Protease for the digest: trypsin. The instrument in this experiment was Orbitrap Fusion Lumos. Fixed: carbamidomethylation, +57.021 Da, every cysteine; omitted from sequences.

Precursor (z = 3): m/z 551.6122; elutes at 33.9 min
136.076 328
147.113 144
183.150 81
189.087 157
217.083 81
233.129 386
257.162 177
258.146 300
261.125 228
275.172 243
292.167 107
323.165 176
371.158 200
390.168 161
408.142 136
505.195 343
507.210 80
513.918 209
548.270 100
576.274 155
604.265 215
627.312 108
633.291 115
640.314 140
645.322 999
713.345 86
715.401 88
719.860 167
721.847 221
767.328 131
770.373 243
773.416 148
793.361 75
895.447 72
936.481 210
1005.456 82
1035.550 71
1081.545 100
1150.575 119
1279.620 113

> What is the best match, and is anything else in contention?
IPYEN[Deamidated]VYKPGTDQK
Estimated confidence: confident
Also possible: none close

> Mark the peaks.
immonium Y 136.076, y1 147.113, a2 183.150, internal TD-CO 189.087, internal TD 217.083, internal PY-CO 233.129, y2-H2O 257.162, y2-NH3 258.146, internal PY 261.125, y2 275.172, internal YK 292.167, y6++ 323.165, internal PGTD 371.158, internal PYE 390.168, internal YEN[Deamidated] 408.142, internal PYEN[Deamidated] 505.195, internal YEN[Deamidated]V 507.210, y13+++ 513.918, y5 548.270, internal PYEN[Deamidated]V 604.265, y6-H2O 627.312, y11++ 640.314, y6 645.322, y12++ 721.847, internal PYEN[Deamidated]VY 767.328, y13++ 770.373, y7 773.416, y8 936.481, y9 1035.550, y10 1150.575, y11 1279.620